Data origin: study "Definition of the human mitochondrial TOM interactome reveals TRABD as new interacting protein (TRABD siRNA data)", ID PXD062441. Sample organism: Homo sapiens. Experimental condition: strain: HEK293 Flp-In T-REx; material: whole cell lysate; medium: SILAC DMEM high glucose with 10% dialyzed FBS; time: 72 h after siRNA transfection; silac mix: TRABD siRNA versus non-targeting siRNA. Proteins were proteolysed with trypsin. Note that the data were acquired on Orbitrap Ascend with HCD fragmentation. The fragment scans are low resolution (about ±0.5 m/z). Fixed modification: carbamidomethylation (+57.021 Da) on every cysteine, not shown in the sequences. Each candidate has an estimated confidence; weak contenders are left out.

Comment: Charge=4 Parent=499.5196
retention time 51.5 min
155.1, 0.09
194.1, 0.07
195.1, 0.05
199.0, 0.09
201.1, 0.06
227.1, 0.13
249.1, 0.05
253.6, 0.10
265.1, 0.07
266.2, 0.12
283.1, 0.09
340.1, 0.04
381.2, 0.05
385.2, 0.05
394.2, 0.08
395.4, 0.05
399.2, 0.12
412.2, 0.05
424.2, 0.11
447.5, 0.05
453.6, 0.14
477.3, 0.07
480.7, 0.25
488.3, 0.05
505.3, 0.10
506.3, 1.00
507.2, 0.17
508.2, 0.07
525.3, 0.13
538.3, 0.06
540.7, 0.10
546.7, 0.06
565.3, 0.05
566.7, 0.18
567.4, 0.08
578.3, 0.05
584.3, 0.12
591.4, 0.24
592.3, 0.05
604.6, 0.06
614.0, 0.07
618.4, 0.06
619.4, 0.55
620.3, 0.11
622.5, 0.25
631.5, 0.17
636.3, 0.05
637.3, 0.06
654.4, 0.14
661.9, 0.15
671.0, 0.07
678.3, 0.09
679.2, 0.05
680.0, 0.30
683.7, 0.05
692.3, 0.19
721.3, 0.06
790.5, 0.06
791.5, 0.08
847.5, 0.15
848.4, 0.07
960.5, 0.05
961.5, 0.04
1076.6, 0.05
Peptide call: EDLR(+10.01)LPEGDLGK(+8.01)EIEQK(+8.01)
Probability: 99%
Elemental formula: C66[13C]18H141N15[15N]8O31 | Calculated monoisotopic mass: 1994.0531 Da | Precursor mass error: -1.9 ppm | Explained intensity: 53% | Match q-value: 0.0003 | Neutral mass: 1994.049 Da | Order not shown by the fragments: E1-L5, E7-G8
Fragment annotation: 155.1 -> y1 +K(+8.01), 283.1 -> y2 +Q, 412.2 -> y3 +E, 525.3 -> y4 +I, 654.4 -> y5 +E, 790.5 -> y6 +K(+8.01), 847.5 -> y7 +G, 424.2 -> y7^2, 960.5 -> y8 +L, 480.7 -> y8^2, 538.3 -> y9^2 +D, 631.5 -> y11^2 +EG, 680.0 -> y12^2 +P, 265.1 -> y2-H2O, 266.2 -> y2-NH3, 394.2 -> y3-H2O, 636.3 -> y5-H2O, 227.1 -> b2-H2O, 340.1 -> b3-H2O, 506.3 -> b4-H2O, 619.4 -> b5-H2O, 507.2 -> b4-H2O+i, 848.4 -> y7+i